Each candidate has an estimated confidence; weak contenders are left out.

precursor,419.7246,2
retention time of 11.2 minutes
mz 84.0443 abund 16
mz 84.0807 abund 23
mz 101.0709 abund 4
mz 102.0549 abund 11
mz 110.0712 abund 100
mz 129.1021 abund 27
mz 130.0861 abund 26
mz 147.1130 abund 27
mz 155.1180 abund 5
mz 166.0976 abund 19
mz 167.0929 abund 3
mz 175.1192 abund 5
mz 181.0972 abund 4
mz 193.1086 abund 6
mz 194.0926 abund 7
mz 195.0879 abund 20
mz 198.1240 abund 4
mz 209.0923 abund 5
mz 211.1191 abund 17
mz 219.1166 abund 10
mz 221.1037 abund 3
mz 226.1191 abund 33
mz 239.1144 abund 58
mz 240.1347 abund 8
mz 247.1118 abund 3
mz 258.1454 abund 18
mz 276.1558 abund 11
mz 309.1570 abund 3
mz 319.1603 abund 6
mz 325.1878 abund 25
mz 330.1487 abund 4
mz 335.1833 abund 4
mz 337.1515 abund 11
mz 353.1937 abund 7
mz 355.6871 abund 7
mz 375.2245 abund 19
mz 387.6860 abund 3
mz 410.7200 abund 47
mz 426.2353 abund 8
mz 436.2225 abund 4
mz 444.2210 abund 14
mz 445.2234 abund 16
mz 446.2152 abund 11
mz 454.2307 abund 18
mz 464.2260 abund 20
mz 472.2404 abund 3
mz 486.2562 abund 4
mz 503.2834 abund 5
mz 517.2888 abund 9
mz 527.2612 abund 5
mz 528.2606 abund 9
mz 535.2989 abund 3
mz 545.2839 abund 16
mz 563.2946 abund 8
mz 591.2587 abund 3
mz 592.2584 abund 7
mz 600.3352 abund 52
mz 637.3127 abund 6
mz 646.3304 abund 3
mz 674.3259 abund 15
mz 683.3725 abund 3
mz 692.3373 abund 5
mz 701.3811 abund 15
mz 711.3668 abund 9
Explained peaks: 84.0443 -> immonium E-H2O, 84.0807 -> immonium K-NH3, 101.0709 -> immonium Q, 102.0549 -> immonium E, 110.0712 -> immonium H, 129.1021 -> y1-H2O, 130.0861 -> y1-NH3, 147.1130 -> y1, 198.1240 -> internal PQ-CO, 211.1191 -> a2, 221.1037 -> b2-H2O, 226.1191 -> internal PQ, 239.1144 -> b2, 258.1454 -> y2-H2O, 276.1558 -> y2, 325.1878 -> internal PQV, 375.2245 -> y3, 410.7200 -> precursor-H2O++, 426.2353 -> internal TPQV, 446.2152 -> b4-H2O, 454.2307 -> internal PQVE, 464.2260 -> b4, 486.2562 -> y4-NH3, 503.2834 -> y4, 535.2989 -> a5, 545.2839 -> b5-H2O, 563.2946 -> b5, 600.3352 -> y5, 674.3259 -> b6-H2O, 683.3725 -> y6-H2O, 692.3373 -> b6, 701.3811 -> y6
First choice: HTPQVEK [99%]
Cleavages seen: 6 of 6
Source protein: GYF domain-containing protein (KIW84_076767, A0A9D4VXE0)
Position in protein: 121-127
Measured neutral mass: 837.435 Da
Stretches of unproven order: none

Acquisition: The sample analysed here came from Lathyrus oleraceus. The sample: material: chloroplast membrane fraction; extract: sucrose gradient membrane fraction, in-gel tryptic digest. Digestion was done with trypsin. Measured on Orbitrap Eclipse.